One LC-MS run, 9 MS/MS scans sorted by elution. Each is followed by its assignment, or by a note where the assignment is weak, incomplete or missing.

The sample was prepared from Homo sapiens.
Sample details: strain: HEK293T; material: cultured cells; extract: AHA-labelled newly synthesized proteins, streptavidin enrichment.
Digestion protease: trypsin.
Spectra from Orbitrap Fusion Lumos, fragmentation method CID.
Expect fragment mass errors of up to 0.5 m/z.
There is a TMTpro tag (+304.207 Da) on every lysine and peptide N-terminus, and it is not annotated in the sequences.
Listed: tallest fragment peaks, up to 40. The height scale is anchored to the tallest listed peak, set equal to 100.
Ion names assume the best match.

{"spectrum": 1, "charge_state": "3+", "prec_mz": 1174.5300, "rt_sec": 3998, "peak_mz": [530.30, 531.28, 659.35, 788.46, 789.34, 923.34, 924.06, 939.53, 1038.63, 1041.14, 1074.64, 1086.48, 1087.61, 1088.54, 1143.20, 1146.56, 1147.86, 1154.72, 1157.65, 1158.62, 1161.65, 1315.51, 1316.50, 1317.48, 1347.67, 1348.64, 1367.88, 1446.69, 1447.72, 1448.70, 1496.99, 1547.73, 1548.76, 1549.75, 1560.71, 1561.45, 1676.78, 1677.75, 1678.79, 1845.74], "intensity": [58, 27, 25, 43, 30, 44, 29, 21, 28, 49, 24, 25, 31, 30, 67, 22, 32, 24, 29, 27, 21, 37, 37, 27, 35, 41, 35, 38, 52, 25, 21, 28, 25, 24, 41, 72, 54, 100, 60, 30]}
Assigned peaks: y(4) = 530.30, y(5) = 659.35, y(6) = 788.46, y(15) 2+ = 923.34, y(18) 2+ = 1087.61, b(5) = 939.53, b(6) = 1086.48, b(9) = 1347.67, b(10) = 1446.69, b(11) = 1547.73, b(12) = 1676.78, y(4) isotope = 531.28, b(11) isotope = 1548.76
Top hit: YQDEVFGGFVTEPQEESEEEVEEPEER picked at isotope +1, probability 45%; or YQDEVFGGFVTEPQ(deam)EESEEEVEEPEER, probability 25%
Either deamidation, or the instrument picked a heavier isotope.

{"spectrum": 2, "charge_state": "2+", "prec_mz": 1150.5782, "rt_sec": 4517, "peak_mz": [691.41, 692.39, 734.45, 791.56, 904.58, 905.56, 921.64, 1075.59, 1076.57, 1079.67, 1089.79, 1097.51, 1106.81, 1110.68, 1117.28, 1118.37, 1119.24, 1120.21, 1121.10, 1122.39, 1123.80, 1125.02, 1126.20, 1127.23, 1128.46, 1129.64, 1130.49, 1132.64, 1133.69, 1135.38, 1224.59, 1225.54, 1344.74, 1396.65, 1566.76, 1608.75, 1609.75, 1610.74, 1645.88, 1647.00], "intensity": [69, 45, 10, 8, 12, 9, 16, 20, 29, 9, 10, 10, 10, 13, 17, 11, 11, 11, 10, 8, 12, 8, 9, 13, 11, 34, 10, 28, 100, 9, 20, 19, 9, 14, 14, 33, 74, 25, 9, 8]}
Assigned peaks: y(7) = 691.41, y(12) = 1224.59, y(14) = 1396.65, y(16) = 1566.76, b(4) = 734.45, b(5) = 791.56, b(6) = 904.58, b(8) = 1076.57, b(13) = 1609.75, b(6) isotope = 905.56, b(13) isotope = 1610.74
Top hit: GQMLGLGN(deam)PSFSDPFTGGGR, probability 55%; or GQMLGLGNPSFSDPFTGGGR picked at isotope +1, probability 35%
Either deamidation, or the instrument picked a heavier isotope.

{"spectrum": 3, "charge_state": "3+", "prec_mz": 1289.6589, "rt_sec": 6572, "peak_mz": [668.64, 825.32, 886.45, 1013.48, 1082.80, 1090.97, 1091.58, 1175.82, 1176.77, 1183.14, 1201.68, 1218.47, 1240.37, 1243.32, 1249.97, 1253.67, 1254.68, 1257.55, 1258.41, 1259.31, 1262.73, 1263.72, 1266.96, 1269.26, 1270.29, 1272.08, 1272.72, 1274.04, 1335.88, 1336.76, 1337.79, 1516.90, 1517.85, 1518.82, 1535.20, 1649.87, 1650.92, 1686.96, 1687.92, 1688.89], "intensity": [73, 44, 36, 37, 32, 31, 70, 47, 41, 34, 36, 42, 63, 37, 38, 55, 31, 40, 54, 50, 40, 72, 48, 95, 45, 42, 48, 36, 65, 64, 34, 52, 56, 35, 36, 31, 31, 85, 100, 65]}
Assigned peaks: y(8) = 886.45, y(13) = 1335.88, y(13) 2+ = 668.64, y(21) 2+ = 1090.97, y(23) 2+ = 1175.82, b(11) = 1516.90, b(13) = 1686.96, y(13) isotope = 1336.76, b(11) isotope = 1517.85, b(13) isotope = 1687.92
Top hit: QVVSVVQDEEVGLPFEASPESPPPASPDGVTEIR picked at isotope +1, probability 25%; or Q(deam)VVSVVQDEEVGLPFEASPESPPPASPDGVTEIR, probability 15%

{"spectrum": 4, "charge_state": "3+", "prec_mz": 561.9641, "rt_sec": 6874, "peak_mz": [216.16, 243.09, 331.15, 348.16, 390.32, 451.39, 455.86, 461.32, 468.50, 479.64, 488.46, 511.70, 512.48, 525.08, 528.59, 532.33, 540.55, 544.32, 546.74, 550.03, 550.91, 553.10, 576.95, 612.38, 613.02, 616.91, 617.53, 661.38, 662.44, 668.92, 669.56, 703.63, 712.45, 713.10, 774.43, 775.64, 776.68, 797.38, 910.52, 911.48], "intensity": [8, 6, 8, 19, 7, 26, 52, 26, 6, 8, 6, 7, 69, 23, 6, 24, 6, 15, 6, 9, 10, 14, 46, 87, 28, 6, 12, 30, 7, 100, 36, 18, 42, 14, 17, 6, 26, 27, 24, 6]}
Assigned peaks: y(3) = 348.16, y(4) = 461.32, y(5) = 532.33, y(6) = 661.38, y(7) = 774.43, b(4) = 797.38, b(5) = 910.52, b(5) 2+ = 455.86, b(6) 2+ = 512.48, b(7) 2+ = 576.95, b(8) 2+ = 612.38, b(9) 2+ = 668.92, b(10) 2+ = 712.45, b(11) 2+ = 776.68, y(2)-H2O = 243.09, y(3)-NH3 = 331.15, b(10)-H2O 2+ = 703.63, y(6) isotope = 662.44, b(5) isotope = 911.48
Top hit: FESEILEAISQN, probability 99%
Formula: C68[13C]7H119N15[15N]2O26 | Intensity explained: 71% | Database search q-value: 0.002

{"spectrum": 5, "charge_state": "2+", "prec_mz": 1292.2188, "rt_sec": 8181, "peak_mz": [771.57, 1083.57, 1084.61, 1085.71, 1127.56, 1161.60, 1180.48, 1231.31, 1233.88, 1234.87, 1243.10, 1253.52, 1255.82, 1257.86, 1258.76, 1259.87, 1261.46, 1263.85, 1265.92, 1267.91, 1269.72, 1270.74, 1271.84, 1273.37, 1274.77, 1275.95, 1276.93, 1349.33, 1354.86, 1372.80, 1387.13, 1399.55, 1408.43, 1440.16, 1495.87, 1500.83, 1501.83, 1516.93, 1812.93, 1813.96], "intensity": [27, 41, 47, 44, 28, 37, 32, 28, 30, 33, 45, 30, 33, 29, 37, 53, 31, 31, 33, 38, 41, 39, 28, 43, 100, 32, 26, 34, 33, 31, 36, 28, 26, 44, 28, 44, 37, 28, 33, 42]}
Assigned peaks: y(7) = 1083.57, y(11) = 1495.87, y(14) = 1812.93, b(5) = 771.57, b(10) = 1258.76, b(12) = 1500.83, b(9)-H2O = 1127.56, b(12) isotope = 1501.83, y(14) isotope = 1813.96
Top hit: GPNVVGPYGLLQ(deam)PFADAMK, probability 55%

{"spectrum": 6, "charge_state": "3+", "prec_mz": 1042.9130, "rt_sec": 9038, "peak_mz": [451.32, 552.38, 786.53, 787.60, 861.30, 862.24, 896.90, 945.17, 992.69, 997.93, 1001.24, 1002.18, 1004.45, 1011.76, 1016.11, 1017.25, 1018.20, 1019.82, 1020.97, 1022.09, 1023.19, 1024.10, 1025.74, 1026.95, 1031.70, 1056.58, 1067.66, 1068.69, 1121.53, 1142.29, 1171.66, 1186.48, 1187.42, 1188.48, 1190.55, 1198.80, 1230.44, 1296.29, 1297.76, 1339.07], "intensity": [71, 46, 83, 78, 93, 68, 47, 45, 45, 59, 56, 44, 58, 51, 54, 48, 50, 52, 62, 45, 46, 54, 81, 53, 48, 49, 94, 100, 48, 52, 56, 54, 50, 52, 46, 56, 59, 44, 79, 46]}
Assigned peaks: y(1) = 451.32, y(2) = 552.38, y(4) = 786.53, y(7) = 1056.58, y(19) 2+ = 1171.66, b(8) = 1067.66, b(14) 2+ = 861.30, b(15) 2+ = 896.90
Top hit: DLPPGVALPLESNLAFMNGVSFTK picked at isotope +1, probability 70%; or DLPPGVALPLESN(deam)LAFMNGVSFTK, probability 15%
Either deamidation, or the instrument picked a heavier isotope.

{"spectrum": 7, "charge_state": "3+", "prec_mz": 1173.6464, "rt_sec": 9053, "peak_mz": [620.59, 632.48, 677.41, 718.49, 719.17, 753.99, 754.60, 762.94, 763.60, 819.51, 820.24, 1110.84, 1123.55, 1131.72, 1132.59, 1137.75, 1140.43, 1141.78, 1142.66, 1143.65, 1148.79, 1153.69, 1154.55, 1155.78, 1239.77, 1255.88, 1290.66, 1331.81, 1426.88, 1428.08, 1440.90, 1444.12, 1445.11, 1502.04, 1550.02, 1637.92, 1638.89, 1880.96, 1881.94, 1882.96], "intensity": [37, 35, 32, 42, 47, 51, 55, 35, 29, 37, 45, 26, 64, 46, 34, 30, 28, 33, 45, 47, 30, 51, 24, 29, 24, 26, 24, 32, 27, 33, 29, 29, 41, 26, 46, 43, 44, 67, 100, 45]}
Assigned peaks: y(10) = 1142.66, y(11) = 1255.88, y(13) = 1440.90, y(17) = 1880.96, y(21) 2+ = 1140.43, y(26) 2+ = 1444.12, b(3) = 632.48, b(9) 2+ = 677.41, b(11) 2+ = 763.60, b(12) 2+ = 820.24, b(20) 2+ = 1239.77, b(22) 2+ = 1331.81, b(24) 2+ = 1445.11, a(10) = 1426.88, b(25) 2+ or y(27) 2+ = 1502.04
Top hit: VLDLHDN(deam)QLTALPDDLGQLTALQVLNVER, probability 35%; or VLDLHDNQ(deam)LTALPDDLGQLTALQVLNVER, probability 30%; or VLDLHDNQLTALPDDLGQLTALQVLNVER picked at isotope +1, probability 15%

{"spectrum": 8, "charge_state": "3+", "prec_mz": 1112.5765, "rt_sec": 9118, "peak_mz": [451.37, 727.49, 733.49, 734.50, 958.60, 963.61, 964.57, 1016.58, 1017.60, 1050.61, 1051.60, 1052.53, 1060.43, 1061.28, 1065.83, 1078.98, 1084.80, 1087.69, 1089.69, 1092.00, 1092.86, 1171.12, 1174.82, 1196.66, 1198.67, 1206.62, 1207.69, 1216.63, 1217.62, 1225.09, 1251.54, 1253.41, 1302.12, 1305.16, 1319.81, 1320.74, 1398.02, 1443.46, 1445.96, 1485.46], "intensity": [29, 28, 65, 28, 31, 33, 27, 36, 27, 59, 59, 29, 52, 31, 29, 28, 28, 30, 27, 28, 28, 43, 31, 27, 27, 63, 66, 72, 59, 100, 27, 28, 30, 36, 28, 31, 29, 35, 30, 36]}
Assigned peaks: y(3) = 451.37, y(5) = 727.49, y(7) = 963.61, y(8) = 1050.61, y(10) = 1206.62, y(11) = 1319.81, y(18) 2+ = 1060.43, y(22) 2+ = 1302.12, b(4) = 733.49, b(6) = 1016.58, b(8) = 1216.63, b(16) 2+ = 1065.83, b(21) 2+ = 1305.16, b(23) 2+ = 1443.46, b(8)-H2O = 1198.67, b(4) isotope = 734.50, b(6) isotope = 1017.60, b(8) isotope = 1217.62
Top hit: AENNPWVTPIADQFQ(deam)LGVSHVFEYIR, probability 40%; or AENNPWVTPIADQ(deam)FQLGVSHVFEYIR, probability 30%; or AENNPWVTPIADQFQLGVSHVFEYIR picked at isotope +1, probability 10%

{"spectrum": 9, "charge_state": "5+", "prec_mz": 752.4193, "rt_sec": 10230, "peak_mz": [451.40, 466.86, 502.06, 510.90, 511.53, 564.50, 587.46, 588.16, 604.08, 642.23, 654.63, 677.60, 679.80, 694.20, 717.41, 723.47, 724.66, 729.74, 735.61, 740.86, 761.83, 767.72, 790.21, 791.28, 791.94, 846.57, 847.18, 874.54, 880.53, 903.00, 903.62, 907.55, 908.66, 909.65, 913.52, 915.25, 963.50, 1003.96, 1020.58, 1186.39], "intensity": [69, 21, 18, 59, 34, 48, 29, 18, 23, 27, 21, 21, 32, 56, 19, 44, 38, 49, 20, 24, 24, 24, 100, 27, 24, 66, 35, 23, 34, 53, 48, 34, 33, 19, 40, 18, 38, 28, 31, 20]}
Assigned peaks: y(7) = 723.47, y(10) = 1020.58, y(10) 2+ = 510.90, b(6) 2+ = 466.86, b(8) 2+ = 587.46, b(19) 2+ = 1186.39
Top hit: AMQALLQIQQGLQTLQTEAPGLVPSLGSFGISR picked at isotope +1, probability 55%; or QMLTEIDSKWQELNQLTIDRQQK, probability 20%
The fragments do not clearly separate these candidates.